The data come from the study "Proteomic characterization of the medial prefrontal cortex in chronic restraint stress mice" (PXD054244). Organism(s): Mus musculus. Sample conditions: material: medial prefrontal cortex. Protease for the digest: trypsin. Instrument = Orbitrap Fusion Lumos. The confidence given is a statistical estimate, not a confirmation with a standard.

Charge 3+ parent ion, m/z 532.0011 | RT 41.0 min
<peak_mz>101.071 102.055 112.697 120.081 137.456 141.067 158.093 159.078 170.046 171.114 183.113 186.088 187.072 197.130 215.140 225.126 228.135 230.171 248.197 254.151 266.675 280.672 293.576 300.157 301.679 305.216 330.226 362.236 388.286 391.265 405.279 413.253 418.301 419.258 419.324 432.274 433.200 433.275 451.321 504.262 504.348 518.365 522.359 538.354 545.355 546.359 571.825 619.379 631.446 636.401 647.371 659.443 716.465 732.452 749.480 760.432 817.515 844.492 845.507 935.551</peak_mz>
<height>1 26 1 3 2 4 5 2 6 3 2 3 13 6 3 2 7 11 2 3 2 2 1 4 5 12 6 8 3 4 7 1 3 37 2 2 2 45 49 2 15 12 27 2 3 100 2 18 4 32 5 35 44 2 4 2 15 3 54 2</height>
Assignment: [+304.2071]-GALLGEINAK[+304.2071], 99%
Elemental formula: C59[13C]14H126N14[15N]4O20 | Matched intensity: 80% | Protein match: Microtubule-actin cross-linking factor 1, isoforms 1/2/3/4 (Macf1, Q9QXZ0) | Species: Mus musculus
Labelled peaks: 102.055 -> imm. E, 158.093 -> NA-CO internal, 159.078 -> GE-CO internal, 171.114 -> LG internal, 186.088 -> NA internal, 187.072 -> GE internal, 228.135 -> IN internal, 300.157 -> LGE internal, 305.216 -> whole tag, 362.236 -> b1, 405.279 -> a2, 433.275 -> b2, 451.321 -> y1, 504.348 -> y2-H2O, 518.365 -> a3, 522.359 -> y2, 546.359 -> b3, 619.379 -> y3-NH3, 631.446 -> a4, 636.401 -> y3, 659.443 -> b4, 716.465 -> b5, 749.480 -> y4, 817.515 -> a6, 845.507 -> b6, 935.551 -> y6